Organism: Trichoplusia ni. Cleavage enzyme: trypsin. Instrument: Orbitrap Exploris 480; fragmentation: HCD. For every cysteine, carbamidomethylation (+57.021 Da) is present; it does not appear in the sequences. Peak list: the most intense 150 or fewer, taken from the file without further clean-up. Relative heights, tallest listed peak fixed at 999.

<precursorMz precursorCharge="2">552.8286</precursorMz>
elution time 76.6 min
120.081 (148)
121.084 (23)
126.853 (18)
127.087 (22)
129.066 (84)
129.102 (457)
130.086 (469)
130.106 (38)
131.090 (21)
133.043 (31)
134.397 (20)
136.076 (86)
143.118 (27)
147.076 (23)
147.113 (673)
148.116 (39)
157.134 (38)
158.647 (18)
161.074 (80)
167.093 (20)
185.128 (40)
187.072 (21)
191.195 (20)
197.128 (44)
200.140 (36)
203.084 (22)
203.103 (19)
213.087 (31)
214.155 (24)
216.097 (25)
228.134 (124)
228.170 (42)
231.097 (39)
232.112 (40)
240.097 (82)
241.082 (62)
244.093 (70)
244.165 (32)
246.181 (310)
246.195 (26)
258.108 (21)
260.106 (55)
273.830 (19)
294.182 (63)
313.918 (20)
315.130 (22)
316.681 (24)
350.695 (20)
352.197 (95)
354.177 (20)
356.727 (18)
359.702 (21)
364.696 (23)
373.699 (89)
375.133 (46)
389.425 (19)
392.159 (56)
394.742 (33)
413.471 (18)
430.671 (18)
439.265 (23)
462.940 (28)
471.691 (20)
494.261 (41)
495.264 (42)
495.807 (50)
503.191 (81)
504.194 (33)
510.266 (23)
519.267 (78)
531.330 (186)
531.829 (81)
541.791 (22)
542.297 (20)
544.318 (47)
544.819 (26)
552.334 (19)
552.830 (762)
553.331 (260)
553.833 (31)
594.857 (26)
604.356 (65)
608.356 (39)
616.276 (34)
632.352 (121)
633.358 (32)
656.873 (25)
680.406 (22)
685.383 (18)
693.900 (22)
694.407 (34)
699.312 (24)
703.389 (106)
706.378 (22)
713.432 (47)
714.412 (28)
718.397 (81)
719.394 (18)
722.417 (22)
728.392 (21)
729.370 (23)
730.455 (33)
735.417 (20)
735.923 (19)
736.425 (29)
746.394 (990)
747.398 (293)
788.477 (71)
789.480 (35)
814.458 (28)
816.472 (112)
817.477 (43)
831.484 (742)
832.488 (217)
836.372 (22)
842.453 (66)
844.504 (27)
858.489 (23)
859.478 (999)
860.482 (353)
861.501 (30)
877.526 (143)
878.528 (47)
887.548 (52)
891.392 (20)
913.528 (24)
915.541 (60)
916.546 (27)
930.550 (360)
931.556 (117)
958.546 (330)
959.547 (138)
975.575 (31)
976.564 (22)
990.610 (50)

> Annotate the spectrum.
147.113 [y1 +K], 246.181 [y2 +V], 730.455 [y6], 877.526 [y7 +F], 439.265 [y7^2], 990.610 [y8 +L], 495.807 [y8^2], 228.134 [b2 +[Carbamyl]-AL], 632.352 [b5 +FRT], 316.681 [b5^2], 746.394 [b6 +N], 373.699 [b6^2], 859.478 [b7 +I], 958.546 [b8 +V], 129.102 [y1-H2O], 130.086 [y1-NH3], 228.170 [y2-H2O], 713.432 [y6-NH3], 356.727 [y6-H2O^2], 729.370 [b6-NH3], 364.696 [b6-H2O^2], 842.453 [b7-NH3], 200.140 [a2], 604.356 [a5], 718.397 [a6], 831.484 [a7], 930.550 [a8], 544.318 [precursor-NH3^2], 552.830 [precursor^2], 216.097 [TN internal], 519.267 [FRTN internal], 120.081 [imm F], 121.084 [imm F M+1], 130.106 [y1-H2O M+1], 131.090 [y1-NH3 M+1], 148.116 [y1 M+1], 544.819 [precursor-NH3^2 M+1], 553.331 [precursor^2 M+1], 553.833 [precursor^2 M+2], 633.358 [b5 M+1], 719.394 [a6 M+1], 747.398 [b6 M+1], 832.488 [a7 M+1], 860.482 [b7 M+1], 878.528 [y7 M+1], 931.556 [a8 M+1], 959.547 [b8 M+1]

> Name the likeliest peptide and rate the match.
[Carbamyl]-ALFRTNIVK (probable, 85%); alternatively none of these (unlikely, 15%)

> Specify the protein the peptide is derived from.
Zinc finger protein 1 homolog isoform X1 (LOC113505463, A0A7E5WUX9), residues 91 to 99.